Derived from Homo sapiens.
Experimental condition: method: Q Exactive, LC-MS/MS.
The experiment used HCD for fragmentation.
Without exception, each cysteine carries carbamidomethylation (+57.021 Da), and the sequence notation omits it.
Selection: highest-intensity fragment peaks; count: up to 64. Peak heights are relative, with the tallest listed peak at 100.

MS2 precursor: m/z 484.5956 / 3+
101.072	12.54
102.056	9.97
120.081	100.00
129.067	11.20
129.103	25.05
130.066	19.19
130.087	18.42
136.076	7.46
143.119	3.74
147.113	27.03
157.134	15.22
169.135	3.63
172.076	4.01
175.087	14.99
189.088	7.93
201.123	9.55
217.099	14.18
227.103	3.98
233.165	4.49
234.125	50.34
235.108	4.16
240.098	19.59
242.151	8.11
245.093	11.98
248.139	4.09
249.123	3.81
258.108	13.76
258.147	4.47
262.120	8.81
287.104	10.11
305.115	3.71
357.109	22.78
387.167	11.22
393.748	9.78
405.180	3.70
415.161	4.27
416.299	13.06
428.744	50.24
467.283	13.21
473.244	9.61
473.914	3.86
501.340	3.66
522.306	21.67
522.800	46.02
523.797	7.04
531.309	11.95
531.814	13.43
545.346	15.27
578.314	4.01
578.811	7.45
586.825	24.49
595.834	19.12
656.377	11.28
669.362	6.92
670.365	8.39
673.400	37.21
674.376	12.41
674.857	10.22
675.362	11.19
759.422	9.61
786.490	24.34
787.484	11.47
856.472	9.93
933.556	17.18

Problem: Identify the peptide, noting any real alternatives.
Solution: NFEQFLQERIK 99%

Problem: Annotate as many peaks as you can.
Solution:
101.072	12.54 Q immonium
102.056	9.97 E immonium
120.081	100.00 F immonium
129.067	11.20 unassigned
129.103	25.05 y1-H2O
130.066	19.19 unassigned
130.087	18.42 y1-NH3
136.076	7.46 unassigned
143.119	3.74 unassigned
147.113	27.03 y1
157.134	15.22 unassigned
169.135	3.63 unassigned
172.076	4.01 unassigned
175.087	14.99 unassigned
189.088	7.93 unassigned
201.123	9.55 unassigned
217.099	14.18 unassigned
227.103	3.98 unassigned
233.165	4.49 unassigned
234.125	50.34 a2
235.108	4.16 unassigned
240.098	19.59 int(EQ-H2O)
242.151	8.11 int(LQ)
245.093	11.98 b2-NH3
248.139	4.09 unassigned
249.123	3.81 unassigned
258.108	13.76 int(EQ)
258.147	4.47 unassigned
262.120	8.81 b2
287.104	10.11 unassigned
305.115	3.71 unassigned
357.109	22.78 unassigned
387.167	11.22 int(FEQ-H2O)
393.748	9.78 y6 2+
405.180	3.70 int(FEQ)
415.161	4.27 unassigned
416.299	13.06 y3
428.744	50.24 unassigned
467.283	13.21 y7 2+
473.244	9.61 unassigned
473.914	3.86 unassigned
501.340	3.66 unassigned
522.306	21.67 y8-H2O 2+
522.800	46.02 y8-NH3 2+
523.797	7.04 unassigned
531.309	11.95 y8 2+
531.814	13.43 y8 2+ isotope
545.346	15.27 y4
578.314	4.01 unassigned
578.811	7.45 unassigned
586.825	24.49 y9-H2O 2+
595.834	19.12 y9 2+
656.377	11.28 y5-NH3
669.362	6.92 y10 2+
670.365	8.39 unassigned
673.400	37.21 y5
674.376	12.41 unassigned
674.857	10.22 unassigned
675.362	11.19 unassigned
759.422	9.61 unassigned
786.490	24.34 y6
787.484	11.47 unassigned
856.472	9.93 unassigned
933.556	17.18 y7

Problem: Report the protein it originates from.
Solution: Large ribosomal subunit protein eL22 (RPL22, P35268), residues 38 to 48.

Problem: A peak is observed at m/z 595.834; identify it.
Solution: The identity of the m/z 595.834 peak is y9 2+: the last 9 residues (EQFLQERIK), charge 2+.

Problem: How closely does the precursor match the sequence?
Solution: The calculated m/z comes out at 484.5929, for an error of +5.6 ppm.